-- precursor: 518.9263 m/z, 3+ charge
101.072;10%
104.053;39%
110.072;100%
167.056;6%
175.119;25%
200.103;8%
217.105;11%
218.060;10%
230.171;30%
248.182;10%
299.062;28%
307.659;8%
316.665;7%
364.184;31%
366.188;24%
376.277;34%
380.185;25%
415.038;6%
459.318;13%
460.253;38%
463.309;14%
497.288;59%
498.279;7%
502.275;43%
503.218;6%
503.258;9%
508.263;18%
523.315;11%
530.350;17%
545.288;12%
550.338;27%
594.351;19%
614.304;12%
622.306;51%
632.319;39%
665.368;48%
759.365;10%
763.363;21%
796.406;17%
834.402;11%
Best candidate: (+229.16)-YDNHMDSSK(+229.16)
Estimated confidence: high, 99%
Elemental formula: C60[13C]8H105N15[15N]2O22S | Explained intensity: 46% | Backbone bonds with an ion: 7 of 8 | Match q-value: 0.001 | Observed mass: 1553.757 Da
Peak annotations:
110.072  imm. H
622.306  b3
665.368  y4
104.053  imm. M
376.277  y1
230.171  cleaved tag
550.338  y3
380.185  b4^2
508.263  b2
796.406  y5
463.309  y2
759.365  b4
503.218  b6^2

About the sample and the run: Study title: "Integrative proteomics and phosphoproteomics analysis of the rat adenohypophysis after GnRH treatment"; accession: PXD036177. Source organism: Rattus norvegicus. Experimental condition: material: adenohypophysis; multiplexed conditions: negative control and GnRH (gonadorelin) treated. Enzymatic digestion was performed using trypsin. Fragmentation: HCD; instrument: Q Exactive HF.